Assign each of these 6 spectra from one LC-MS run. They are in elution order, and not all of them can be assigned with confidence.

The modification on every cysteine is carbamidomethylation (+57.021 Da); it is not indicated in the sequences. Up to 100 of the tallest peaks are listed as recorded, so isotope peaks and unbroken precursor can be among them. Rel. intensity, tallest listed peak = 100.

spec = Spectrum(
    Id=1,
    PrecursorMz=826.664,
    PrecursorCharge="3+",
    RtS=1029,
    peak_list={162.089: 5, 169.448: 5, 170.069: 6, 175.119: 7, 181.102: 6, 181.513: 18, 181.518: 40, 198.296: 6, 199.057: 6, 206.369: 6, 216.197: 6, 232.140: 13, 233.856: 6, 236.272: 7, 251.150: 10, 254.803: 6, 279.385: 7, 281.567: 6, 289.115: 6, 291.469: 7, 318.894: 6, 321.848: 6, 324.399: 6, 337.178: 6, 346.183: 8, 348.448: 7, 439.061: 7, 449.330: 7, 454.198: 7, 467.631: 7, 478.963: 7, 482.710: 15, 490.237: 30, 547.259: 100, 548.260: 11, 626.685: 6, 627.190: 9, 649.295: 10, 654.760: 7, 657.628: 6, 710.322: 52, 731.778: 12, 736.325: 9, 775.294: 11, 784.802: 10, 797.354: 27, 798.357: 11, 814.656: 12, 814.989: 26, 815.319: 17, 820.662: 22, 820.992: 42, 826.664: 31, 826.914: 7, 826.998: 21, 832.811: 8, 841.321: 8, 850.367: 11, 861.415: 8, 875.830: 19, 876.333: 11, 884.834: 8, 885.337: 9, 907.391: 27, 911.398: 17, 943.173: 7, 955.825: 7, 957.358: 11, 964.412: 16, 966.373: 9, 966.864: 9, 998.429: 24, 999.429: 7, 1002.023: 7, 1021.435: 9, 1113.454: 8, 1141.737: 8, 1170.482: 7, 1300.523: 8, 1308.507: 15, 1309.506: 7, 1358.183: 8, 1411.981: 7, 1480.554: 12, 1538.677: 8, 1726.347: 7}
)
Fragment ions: 175.119 = y1, 232.140 = y2, 346.183 = y3, 490.237 = y5, 547.259 = y6, 710.322 = y7, 797.354 = y8, 911.398 = y9, 998.429 = y10, 1113.454 = y11, 1170.482 = y12, 251.150 = b2, 649.295 = b6, 736.325 = b7, 850.367 = b9, 907.391 = b10, 454.198 = b10²⁺, 964.412 = b11, 482.710 = b11²⁺, 1021.435 = b12, 1308.507 = b15, 654.760 = b15²⁺, 1480.554 = b17, 841.321 = b19²⁺, 884.834 = b20²⁺, 966.373 = b21²⁺, 731.778 = b17-H2O²⁺, 775.294 = b18-H2O²⁺, 832.811 = b19-NH3²⁺, 875.830 = b20-H2O²⁺, 957.358 = b21-H2O²⁺, 820.662 = precursor-H2O³⁺, 820.992 = precursor-NH3³⁺, 826.664 = precursor³⁺, 289.115 = int(SNS), 548.260 = y6+i, 798.357 = y8+i, 826.998 = precursor³⁺+i, 876.333 = b20-H2O²⁺+i, 885.337 = b20²⁺+i, 999.429 = y10+i, 1309.506 = b15+i
Suggested sequence: HLGPEDSGGGGGGDDGDSNSYGGSNGR
Reliability: 0.99
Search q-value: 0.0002 | Source protein: Uncharacterized protein (CHLRE_16g682699v5, A0A2K3CW03)

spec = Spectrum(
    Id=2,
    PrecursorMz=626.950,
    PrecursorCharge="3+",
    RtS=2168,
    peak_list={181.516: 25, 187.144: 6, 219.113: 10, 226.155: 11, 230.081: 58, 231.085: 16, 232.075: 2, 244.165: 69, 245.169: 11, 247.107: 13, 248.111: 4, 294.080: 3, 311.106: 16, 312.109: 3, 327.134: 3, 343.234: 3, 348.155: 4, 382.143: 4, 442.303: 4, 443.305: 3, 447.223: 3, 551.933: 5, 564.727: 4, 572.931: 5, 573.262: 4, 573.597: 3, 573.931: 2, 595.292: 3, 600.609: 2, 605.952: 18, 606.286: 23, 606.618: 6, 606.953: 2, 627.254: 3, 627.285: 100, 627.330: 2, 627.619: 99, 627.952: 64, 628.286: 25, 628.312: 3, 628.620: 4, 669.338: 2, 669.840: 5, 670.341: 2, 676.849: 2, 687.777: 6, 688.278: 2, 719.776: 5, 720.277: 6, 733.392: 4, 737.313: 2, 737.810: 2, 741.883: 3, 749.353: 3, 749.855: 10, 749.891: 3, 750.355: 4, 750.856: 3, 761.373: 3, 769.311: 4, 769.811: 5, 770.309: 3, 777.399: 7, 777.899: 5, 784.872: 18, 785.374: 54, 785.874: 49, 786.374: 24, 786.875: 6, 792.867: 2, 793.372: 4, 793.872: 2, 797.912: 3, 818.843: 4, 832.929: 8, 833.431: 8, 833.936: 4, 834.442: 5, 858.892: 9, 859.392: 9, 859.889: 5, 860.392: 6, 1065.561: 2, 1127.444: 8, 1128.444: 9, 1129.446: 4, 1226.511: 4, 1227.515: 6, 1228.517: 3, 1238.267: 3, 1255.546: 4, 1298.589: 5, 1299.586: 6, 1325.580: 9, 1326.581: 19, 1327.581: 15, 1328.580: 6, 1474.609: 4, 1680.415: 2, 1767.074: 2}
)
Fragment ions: 244.165 = y2, 343.234 = y3, 442.303 = y4, 669.338 = y11²⁺, 749.353 = y12²⁺, 784.872 = y13²⁺, 311.106 = b2, 382.143 = b3, 226.155 = y2-H2O, 247.107 = b2-CH4SO, 245.169 = y2+i, 248.111 = b2-CH4SO+i, 312.109 = b2+i, 443.305 = y4+i
Suggested sequence: YM(+15.99)ACCLMYRGDVVPK
Reliability: 0.90
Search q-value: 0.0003

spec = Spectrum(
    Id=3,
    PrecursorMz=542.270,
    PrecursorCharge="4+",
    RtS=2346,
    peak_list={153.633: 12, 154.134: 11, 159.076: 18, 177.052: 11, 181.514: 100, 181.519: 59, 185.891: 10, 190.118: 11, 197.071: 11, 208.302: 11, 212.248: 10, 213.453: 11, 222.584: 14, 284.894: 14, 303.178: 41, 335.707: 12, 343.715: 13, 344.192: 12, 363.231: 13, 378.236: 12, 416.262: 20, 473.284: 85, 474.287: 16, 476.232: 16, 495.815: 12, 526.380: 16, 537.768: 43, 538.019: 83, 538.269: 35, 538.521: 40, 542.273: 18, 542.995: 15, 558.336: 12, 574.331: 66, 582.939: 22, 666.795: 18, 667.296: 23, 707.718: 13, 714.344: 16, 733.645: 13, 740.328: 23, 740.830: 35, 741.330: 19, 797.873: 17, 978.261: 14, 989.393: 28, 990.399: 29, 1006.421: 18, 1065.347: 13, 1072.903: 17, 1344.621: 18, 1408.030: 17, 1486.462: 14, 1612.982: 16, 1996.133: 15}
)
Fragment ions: 303.178 = y3, 416.262 = y4, 473.284 = y5, 574.331 = y6, 989.393 = b10, 666.795 = b13²⁺, 740.328 = b14²⁺, 537.768 = precursor-H2O⁴⁺, 538.019 = precursor-NH3⁴⁺, 542.273 = precursor⁴⁺, 344.192 = int(KQS), 474.287 = y5+i, 538.269 = precursor-NH3⁴⁺+i, 538.521 = precursor-NH3⁴⁺+2i, 667.296 = b13²⁺+i, 740.830 = b14²⁺+i, 741.330 = b14²⁺+2i, 990.399 = b10+i
Suggested sequence: SHGSYGDDAVKQSFLTGLGAR
Reliability: 0.90
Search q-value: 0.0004 | Source protein: Uncharacterized protein (CHLRE_06g258363v5, A0A2K3DMI6)

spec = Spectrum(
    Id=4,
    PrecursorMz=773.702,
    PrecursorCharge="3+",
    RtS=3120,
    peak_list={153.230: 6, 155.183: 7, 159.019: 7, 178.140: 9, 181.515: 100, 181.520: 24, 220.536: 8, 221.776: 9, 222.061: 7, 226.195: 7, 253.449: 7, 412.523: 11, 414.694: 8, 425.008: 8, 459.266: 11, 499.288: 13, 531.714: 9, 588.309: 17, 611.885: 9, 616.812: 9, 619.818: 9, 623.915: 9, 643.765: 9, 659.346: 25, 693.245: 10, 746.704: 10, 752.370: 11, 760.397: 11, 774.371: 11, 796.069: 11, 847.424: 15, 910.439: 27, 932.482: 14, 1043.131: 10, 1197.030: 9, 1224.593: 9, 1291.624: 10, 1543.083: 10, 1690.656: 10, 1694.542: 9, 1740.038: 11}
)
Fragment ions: 459.266 = y4, 588.309 = y5, 659.346 = y6, 760.397 = y7, 847.424 = y8, 932.482 = b8, 1224.593 = b10, 752.370 = precursor-CH4SO³⁺
Suggested sequence: LRLTFGDEYETM(+15.99)STAEVNAR
Reliability: 0.90
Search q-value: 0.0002 | Source protein: Nephrocystin 3-like N-terminal domain-containing protein (CHLRE_01g039500v5, A0A2K3E799)

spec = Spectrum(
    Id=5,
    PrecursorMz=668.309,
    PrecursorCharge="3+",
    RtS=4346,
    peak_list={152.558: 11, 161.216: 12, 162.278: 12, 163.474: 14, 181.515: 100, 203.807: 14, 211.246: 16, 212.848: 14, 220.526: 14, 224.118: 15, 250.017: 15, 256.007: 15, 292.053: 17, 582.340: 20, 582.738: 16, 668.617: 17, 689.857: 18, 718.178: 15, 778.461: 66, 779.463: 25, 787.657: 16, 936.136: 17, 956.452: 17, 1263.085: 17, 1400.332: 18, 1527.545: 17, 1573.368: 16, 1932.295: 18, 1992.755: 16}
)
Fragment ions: 582.340 = y4, 778.461 = y6, 779.463 = y6+i
Suggested sequence: EGNFDM(+15.99)VGNNMPVFFIR
Reliability: 0.30
Other possibilities: EGNFDMVGNNM(+15.99)PVFFIR - 0.30
The doubt is over which residue is modified.

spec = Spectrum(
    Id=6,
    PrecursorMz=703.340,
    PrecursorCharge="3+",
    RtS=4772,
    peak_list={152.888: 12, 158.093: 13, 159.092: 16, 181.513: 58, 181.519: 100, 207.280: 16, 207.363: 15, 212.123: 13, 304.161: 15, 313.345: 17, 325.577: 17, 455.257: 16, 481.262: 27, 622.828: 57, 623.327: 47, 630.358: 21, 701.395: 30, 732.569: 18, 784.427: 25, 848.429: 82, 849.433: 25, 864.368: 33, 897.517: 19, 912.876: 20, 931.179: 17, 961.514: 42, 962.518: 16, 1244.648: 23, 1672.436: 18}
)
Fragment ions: 304.161 = y2, 630.358 = y5, 701.395 = y6, 848.429 = y7, 961.514 = y8, 481.262 = y8²⁺, 1244.648 = y10, 622.828 = y10²⁺, 864.368 = b7, 158.093 = y1-NH3, 784.427 = y7-CH4SO, 897.517 = y8-CH4SO, 159.092 = imm(W), 623.327 = y10²⁺+i, 849.433 = y7+i, 962.518 = y8+i
Suggested sequence: LNSQCNFPWLM(+15.99)ANVIER
Reliability: 0.90
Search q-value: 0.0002 | Source protein: 5'-nucleotidase (CHLRE_03g180450v5, A0A2K3DXP6)

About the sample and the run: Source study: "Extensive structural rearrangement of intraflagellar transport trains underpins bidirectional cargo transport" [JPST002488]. Sample: Chlamydomonas reinhardtii. Deciliated cilia cross-linked in situ with 1 mM DSSO, acetone precipitated, reduced, alkylated, digested with trypsin/LysC, C18 desalted, fractionated by Superdex 30 size exclusion chromatography; Orbitrap Eclipse LC-MS with FAIMS at several compensation voltages. Sample conditions: strain: CC-4422 (dhc1b-3, mt+); genotype: dhc1b-3 temperature-sensitive dynein-2 heavy chain mutant; material: cilia; treatment: 34 °C for 10 hours, in situ DSSO cross-linking; medium: Tris-acetate-phosphate (TAP); extract: DSSO cross-linked peptides, size exclusion chromatography fraction; fraction: SEC C4. Protease: trypsin. The data come from Orbitrap Eclipse.